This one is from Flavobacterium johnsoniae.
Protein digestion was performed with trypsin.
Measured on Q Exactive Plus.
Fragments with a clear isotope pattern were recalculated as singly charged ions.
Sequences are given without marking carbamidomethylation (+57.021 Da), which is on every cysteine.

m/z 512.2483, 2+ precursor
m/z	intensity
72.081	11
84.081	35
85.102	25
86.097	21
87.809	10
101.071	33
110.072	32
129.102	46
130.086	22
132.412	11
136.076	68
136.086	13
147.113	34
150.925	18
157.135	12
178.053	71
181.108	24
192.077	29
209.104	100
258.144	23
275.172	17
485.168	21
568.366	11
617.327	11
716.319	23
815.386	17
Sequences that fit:
- AHVDYYQK, firm
Mods: none
Chemical formula: C47H66N12O14
Intensity explained: 66%
Bonds covered: 4 of 7
Protein: Candidate alpha-L-fucosidase Glycoside hydrolase family 95 (Fjoh_4083, A5FCI4)
Position in protein: 293-300
Taxon: Flavobacterium johnsoniae
Neutral mass: 1022.482 Da
Annotated peaks:
72.081	11	imm. V
84.081	35	imm. K-NH3
85.102	25	none
86.097	21	none
87.809	10	none
101.071	33	imm. Q
110.072	32	imm. H
129.102	46	y1-H2O
130.086	22	y1-NH3
132.412	11	none
136.076	68	imm. Y
136.086	13	none
147.113	34	y1
150.925	18	none
157.135	12	none
178.053	71	none
181.108	24	a2
192.077	29	none
209.104	100	b2
258.144	23	y2-NH3
275.172	17	y2
485.168	21	none
568.366	11	none
617.327	11	none
716.319	23	y5
815.386	17	y6